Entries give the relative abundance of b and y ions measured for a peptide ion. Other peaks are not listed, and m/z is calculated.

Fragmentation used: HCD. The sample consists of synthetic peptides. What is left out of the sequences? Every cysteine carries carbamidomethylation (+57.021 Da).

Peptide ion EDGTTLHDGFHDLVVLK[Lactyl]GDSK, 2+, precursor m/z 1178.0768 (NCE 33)
147.11=4126 [y1], 234.14=6084 [y2], 406.19=10000 [y4], 606.31=8989 [y5], 663.27=3042 [b12++], 719.39=9150 [y6], 719.82=4893 [b13++], 769.35=4834 [b14++],
818.46=5400 [y7], 869.94=2976 [y15++], 917.53=3005 [y8], 1073.45=3108 [b10], 1438.62=4175 [b13], 1486.79=3521 [y13], 1749.84=3728 [b16]

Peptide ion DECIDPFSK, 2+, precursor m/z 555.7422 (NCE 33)
147.11=1561 [y1], 234.14=2534 [y2], 245.08=2223 [b2], 381.21=932 [y3], 405.11=1694 [b3], 433.71=661 [y7++], 478.27=10000 [y4], 593.29=3516 [y5],
706.38=2289 [y6], 866.41=3396 [y7]

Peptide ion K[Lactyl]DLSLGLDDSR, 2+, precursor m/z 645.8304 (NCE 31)
175.12=1621 [y1], 262.15=2571 [y2], 316.15=10000 [b2], 377.18=885 [y3], 429.23=2188 [b3], 492.20=630 [y4], 515.26=28 [b9++], 516.27=928 [b4],
558.77=22 [b10++], 605.29=296 [y5], 629.35=370 [b5], 662.31=4961 [y6], 775.39=4836 [y7], 862.43=2299 [y8], 975.51=2035 [y9], 1090.54=834 [y10],
1116.54=137 [b10]

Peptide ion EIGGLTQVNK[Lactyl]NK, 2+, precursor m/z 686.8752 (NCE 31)
147.11=10000 [y1], 243.13=1383 [b2], 261.16=2120 [y2], 300.16=1685 [b3], 357.18=2642 [b4], 452.25=5210 [y7++], 461.27=6992 [y3], 556.80=1019 [b10++],
575.31=7236 [y4], 674.38=1907 [y5], 699.37=231 [b7], 798.44=666 [b8], 802.44=1620 [y6], 903.49=9033 [y7], 1016.57=1980 [y8], 1073.59=1600 [y9],
1130.62=4878 [y10]

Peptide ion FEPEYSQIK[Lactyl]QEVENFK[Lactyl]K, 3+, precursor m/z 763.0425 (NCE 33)
147.11=10000 [y1], 277.12=6206 [b2], 347.23=7607 [y2], 494.30=5234 [y3], 608.34=4607 [y4], 666.28=1888 [b5], 726.34=2123 [b11++], 737.38=6611 [y5],
836.45=9839 [y6], 965.49=7651 [y7], 994.45=2725 [b8], 1093.55=8140 [y8], 1293.67=5269 [y9]

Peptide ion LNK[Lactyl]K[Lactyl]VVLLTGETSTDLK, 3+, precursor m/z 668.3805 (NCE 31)
147.11=7358 [y1], 228.13=2773 [b2], 260.20=4775 [y2], 314.69=2842 [b4++], 364.22=1560 [b5++], 375.22=1582 [y3], 397.20=370 [y7++], 413.76=1884 [b6++],
428.25=4829 [b3], 470.30=540 [b7++], 476.27=1681 [y4], 563.30=1829 [y5], 577.36=977 [b9++], 589.32=829 [y11++], 605.87=327 [b10++], 628.37=5200 [b4],
664.35=4395 [y6], 670.40=413 [b11++], 727.43=7676 [b5], 788.45=95 [y14++], 793.39=3965 [y7], 826.50=6367 [b6], 850.42=10000 [y8], 872.47=98 [b15++],
939.59=3625 [b7], 951.46=8452 [y9], 1052.67=109 [b8], 1064.55=4165 [y10], 1177.63=1174 [y11], 1375.77=66 [y13]